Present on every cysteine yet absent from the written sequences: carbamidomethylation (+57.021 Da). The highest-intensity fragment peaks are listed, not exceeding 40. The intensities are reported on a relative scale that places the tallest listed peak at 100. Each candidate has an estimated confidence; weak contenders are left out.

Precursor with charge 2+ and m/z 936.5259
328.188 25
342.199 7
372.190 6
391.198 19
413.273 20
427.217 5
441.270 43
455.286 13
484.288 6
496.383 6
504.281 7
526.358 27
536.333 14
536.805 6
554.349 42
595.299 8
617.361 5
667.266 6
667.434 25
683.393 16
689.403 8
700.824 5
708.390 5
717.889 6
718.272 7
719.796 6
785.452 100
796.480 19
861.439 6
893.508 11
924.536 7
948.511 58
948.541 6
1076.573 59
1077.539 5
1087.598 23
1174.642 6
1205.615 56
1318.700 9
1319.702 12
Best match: VLDILLEQYPALITDR, 0.99
Modifications: none
Calculated mass: 1871.0404 Da
Cleavages seen: 10 of 15
Protein match: Testis-expressed protein 10 (TEX10, F1MND3)
Measured neutral mass: 1871.037 Da
Peaks accounted for: 391.198 y3; 504.281 y4; 617.361 y5; 785.452 y7; 948.511 y8; 1076.573 y9; 1205.615 y10; 1318.700 y11; 328.188 b3; 441.270 b4; 554.349 b5; 667.434 b6; 796.480 b7; 924.536 b8; 1087.598 b9; 413.273 a4; 526.358 a5; 342.199 internal LDI; 455.286 internal LDIL; 1319.702 y11 isotope

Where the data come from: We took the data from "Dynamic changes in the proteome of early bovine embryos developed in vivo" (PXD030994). The analysed material came from Bos taurus. The enzyme used for digestion was trypsin. Instrument for these spectra: timsTOF Pro.